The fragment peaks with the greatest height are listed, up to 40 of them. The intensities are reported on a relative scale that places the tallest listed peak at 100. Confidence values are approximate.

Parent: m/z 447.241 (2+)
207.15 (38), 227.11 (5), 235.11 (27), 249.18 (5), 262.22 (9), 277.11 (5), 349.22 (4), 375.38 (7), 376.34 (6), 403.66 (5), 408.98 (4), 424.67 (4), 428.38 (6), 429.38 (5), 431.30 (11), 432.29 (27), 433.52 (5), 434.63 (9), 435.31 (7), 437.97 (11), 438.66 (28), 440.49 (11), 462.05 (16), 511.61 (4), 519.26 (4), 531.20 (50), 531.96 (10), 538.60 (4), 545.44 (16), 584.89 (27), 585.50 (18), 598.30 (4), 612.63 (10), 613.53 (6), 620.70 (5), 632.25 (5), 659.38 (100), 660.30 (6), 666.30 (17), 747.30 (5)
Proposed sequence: SFNIGIDK, almost certain, 99%
Molecular formula: C40H64N10O13
Monoisotopic mass: 892.4654 Da
Intensity explained: 45%
Precursor neutral mass: 892.467 Da
Fragment ions: [(207.15, "a2"), (235.11, "b2"), (262.22, "y2"), (349.22, "b3"), (375.38, "y3"), (432.29, "y4"), (519.26, "b5"), (545.44, "y5"), (632.25, "b6"), (659.38, "y6"), (660.30, "y6 13C"), (747.30, "b7")]

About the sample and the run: Species listed for the study: Bathymodiolus thermophilus and Bathymodiolus azoricus. Conditions of this sample: material: gill tissue. Cleaved with trypsin. Fragment tolerance: 0.5 m/z.